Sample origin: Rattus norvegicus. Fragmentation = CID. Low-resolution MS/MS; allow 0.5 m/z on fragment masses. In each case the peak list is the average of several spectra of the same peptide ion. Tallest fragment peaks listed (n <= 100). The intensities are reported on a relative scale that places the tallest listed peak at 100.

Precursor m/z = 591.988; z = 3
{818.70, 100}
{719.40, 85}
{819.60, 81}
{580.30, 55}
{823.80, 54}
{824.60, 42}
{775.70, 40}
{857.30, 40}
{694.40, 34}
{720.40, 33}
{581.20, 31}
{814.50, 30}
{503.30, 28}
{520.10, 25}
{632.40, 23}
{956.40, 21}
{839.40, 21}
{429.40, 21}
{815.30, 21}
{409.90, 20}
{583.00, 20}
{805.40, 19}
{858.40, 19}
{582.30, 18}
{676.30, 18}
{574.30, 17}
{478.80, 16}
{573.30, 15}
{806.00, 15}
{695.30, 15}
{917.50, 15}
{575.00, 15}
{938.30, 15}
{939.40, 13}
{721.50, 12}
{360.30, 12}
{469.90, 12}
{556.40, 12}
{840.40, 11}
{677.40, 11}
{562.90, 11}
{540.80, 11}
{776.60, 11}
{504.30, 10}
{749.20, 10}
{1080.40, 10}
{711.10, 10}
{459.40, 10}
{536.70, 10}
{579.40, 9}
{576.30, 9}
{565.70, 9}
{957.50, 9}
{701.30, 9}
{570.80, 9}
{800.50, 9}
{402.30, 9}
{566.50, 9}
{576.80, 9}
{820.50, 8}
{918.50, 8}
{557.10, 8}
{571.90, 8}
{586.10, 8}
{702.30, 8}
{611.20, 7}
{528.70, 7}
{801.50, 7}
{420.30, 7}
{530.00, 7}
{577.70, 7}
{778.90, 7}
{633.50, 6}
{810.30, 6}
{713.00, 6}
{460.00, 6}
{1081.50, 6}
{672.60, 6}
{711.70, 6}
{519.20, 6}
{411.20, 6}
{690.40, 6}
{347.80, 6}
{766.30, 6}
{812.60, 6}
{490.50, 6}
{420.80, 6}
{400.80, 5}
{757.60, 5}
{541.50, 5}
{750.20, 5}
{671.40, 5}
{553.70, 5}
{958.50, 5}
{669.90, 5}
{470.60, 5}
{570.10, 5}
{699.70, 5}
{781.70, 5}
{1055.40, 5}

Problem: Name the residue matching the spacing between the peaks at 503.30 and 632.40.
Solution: The difference is 129.10, which corresponds to glutamate (E), residue mass 129.04.

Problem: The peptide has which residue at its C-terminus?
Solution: That is lysine (K).

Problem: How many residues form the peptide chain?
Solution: It has 15 residues.

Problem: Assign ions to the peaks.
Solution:
402.30 → y3
503.30 → y4
632.40 → y5
719.40 → y6
409.90 → y7++
917.50 → y8
459.40 → y8++
1080.40 → y9
540.80 → y9++
711.10 → y12++
775.70 → y13++
694.40 → b6
857.30 → b7
429.40 → b7++
956.40 → b8
478.80 → b8++
1055.40 → b9
814.50 → b14++
676.30 → b6-H2O
818.70 → y14++ or y7
504.30 → y4 M+1
633.50 → y5 M+1
695.30 → b6 M+1
720.40 → y6 M+1
858.40 → b7 M+1
918.50 → y8 M+1
957.50 → b8 M+1
1081.50 → y9 M+1

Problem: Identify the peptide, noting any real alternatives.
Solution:
1) HSENILYVVSETVRK - 99%

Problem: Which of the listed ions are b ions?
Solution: b6, b7, b8, b9 and b14.

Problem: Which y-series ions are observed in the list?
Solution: y3, y4, y5, y6, y7, y8, y9, y12 and y13.

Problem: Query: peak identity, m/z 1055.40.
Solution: m/z 1055.40 is assigned as b9, that is, the first 9 residues (HSENILYVV), charge 1+.

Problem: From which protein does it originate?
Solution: Glycine N-acyltransferase (Glyat, Q5PQT3), residues 128 to 142.